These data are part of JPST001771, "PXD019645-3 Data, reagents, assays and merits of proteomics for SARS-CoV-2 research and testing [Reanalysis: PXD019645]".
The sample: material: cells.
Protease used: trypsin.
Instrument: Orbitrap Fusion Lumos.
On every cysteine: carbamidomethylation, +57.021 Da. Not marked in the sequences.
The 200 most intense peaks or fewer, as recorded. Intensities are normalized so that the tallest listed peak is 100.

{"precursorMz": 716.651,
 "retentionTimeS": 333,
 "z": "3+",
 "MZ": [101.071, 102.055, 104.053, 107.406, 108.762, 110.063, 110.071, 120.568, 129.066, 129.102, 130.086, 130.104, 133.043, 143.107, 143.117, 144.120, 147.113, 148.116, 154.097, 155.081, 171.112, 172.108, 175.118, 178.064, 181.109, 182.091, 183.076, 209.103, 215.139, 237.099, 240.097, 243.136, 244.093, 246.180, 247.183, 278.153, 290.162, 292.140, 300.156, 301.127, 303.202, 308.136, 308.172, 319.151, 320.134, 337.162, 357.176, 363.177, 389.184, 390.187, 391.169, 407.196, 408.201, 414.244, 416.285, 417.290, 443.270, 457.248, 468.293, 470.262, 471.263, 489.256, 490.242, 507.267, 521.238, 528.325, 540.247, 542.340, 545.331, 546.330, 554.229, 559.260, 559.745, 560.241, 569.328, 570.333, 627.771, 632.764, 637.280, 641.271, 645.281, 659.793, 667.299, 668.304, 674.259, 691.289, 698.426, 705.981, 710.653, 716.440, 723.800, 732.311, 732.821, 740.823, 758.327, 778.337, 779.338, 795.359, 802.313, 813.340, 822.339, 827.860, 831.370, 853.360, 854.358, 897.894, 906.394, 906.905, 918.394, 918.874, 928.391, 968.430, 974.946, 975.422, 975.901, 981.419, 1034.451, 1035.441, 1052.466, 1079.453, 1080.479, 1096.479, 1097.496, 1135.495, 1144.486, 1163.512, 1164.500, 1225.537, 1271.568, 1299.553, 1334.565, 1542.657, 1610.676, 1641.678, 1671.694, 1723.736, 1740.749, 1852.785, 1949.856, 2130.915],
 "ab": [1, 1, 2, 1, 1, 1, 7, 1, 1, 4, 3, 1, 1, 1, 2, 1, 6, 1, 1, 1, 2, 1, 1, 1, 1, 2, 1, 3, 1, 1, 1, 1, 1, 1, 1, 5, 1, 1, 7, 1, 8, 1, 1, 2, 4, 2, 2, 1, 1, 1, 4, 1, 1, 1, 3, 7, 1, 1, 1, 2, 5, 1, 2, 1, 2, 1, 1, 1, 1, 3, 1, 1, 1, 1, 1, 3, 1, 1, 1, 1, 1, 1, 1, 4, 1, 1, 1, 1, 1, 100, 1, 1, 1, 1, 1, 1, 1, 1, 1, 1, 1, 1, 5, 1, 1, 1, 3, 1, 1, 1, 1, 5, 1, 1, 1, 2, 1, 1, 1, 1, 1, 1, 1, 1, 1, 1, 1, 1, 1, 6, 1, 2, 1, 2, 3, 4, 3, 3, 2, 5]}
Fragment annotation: 147.113 -> y1 +K, 278.153 -> y2 +M, 407.196 -> y3 +E, 521.238 -> y4 +N, 668.304 -> y5 +F, 831.370 -> y6 +Y, 968.430 -> y7 +H, 1096.479 -> y8 +Q, 1225.537 -> y9 +E, 1641.678 -> y12 +CQQ, 1740.749 -> y13 +V, 906.394 -> y14^2 +A, 337.162 -> b3 +QAH, 408.201 -> b4 +A, 507.267 -> b5 +V, 667.299 -> b6 +C, 795.359 -> b7 +Q, 1052.466 -> b9 +QE, 740.823 -> b12^2 +QHY, 129.102 -> y1-H2O, 130.086 -> y1-NH3, 389.184 -> y3-H2O, 1079.453 -> y8-NH3, 732.821 -> y11-NH3^2, 182.091 -> b2-H2O, 183.076 -> b2-NH3, 319.151 -> b3-H2O, 320.134 -> b3-NH3, 390.187 -> b4-H2O, 391.169 -> b4-NH3, 489.256 -> b5-H2O, 490.242 -> b5-NH3, 778.337 -> b7-NH3, 1034.451 -> b9-H2O, 1035.441 -> b9-NH3, 732.311 -> b12-NH3^2, 1610.676 -> b13-NH3, 1723.736 -> b14-H2O, 1852.785 -> b15-H2O, 101.071 -> a1, 172.108 -> a2, 710.653 -> precursor-H2O^3, 143.117 -> int AV-CO, 171.112 -> int AV, 181.109 -> int AH-CO, 209.103 -> int AH, 244.093 -> int NE, 301.127 -> int HY, 308.172 -> int HAV, 102.055 -> E immonium, 104.053 -> M immonium, 110.071 -> H immonium, 133.043 -> C(cam) immonium, 130.104 -> y1-H2O+i, 144.120 -> int AV-CO+i, 148.116 -> y1+i
ID: QAHAVCQQEQHYFNEMK
Match probability: 0.99
Modifications: only the fixed ones; Formula: C91H134N28O29S2; Theoretical neutral mass: 2146.9313 Da; Backbone bonds with an ion: 14 of 16; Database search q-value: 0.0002; Precursor neutral mass: 2146.931 Da; Stretches of unproven order: Q1-H3